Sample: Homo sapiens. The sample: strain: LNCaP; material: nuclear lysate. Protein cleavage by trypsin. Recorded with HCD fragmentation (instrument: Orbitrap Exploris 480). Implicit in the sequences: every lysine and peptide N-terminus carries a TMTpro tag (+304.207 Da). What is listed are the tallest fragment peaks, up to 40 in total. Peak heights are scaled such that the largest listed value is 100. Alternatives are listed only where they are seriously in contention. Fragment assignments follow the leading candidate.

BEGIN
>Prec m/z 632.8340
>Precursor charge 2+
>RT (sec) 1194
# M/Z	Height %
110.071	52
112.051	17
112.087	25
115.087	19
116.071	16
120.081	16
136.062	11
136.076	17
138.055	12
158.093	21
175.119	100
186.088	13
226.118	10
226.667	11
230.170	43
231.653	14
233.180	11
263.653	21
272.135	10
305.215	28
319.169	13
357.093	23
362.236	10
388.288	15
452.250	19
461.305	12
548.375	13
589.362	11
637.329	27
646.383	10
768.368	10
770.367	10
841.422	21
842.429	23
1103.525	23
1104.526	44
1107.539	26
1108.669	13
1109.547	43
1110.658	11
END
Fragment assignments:
175.119	y1
362.236	b1
461.305	b2
589.362	b3
646.383	b4
158.093	y1-17
112.087	immonium R-17
305.215	intact tag
Candidates, best first:
1. GVQGPSMER	secure
Calculated monoisotopic mass: 1263.6566 Da | Backbone bonds with an ion: 5 of 8 | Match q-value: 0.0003